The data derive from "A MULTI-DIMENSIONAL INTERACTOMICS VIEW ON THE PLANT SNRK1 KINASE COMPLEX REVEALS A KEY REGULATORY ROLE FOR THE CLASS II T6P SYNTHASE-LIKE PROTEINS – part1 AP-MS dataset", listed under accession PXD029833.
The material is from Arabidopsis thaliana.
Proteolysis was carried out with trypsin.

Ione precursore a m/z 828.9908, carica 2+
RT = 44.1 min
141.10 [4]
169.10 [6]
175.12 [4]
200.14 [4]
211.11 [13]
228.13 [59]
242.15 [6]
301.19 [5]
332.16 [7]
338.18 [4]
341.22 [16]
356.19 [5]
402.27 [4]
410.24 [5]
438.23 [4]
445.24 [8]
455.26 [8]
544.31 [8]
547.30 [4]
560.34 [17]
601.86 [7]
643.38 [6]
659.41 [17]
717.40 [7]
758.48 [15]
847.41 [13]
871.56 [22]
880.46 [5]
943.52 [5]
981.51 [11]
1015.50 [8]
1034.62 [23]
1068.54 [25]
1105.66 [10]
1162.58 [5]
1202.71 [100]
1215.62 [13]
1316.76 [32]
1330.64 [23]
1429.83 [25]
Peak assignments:
- y4, 402.27
- y6 +GT, 560.34
- y7 +V, 659.41
- y8 +V, 758.48
- y9 +L, 871.56
- y10 +Y, 1034.62
- y11 +A, 1105.66
- y12 +P, 1202.71
- y12²⁺, 601.86
- y13 +N, 1316.76
- y14 +L, 1429.83
- b2 +VQ, 228.13
- b3 +L, 341.22
- b4 +N, 455.26
- b2-NH3, 211.11
- b4-NH3, 438.23
- a2, 200.14
- int(PA-CO), 141.10
- int(PA), 169.10
- int(QL), 242.15
- int(PAY), 332.16
- int(QLN), 356.19
- int(PAYL), 445.24
- int(PAYLV), 544.31
- int(PAYLVV), 643.38
ID: VQLNPAYLVVGTAAIK, firm, 99%
PTMs: none
Molecular formula: C77H129N19O21
Calculated monoisotopic mass: 1655.9610 Da
Share of listed intensity explained: 76%
Bond coverage: 10 of 15
Precursor neutral mass: 1655.967 Da
Residues whose order the peaks leave open: V1-Q2, G11-T12, A13-K16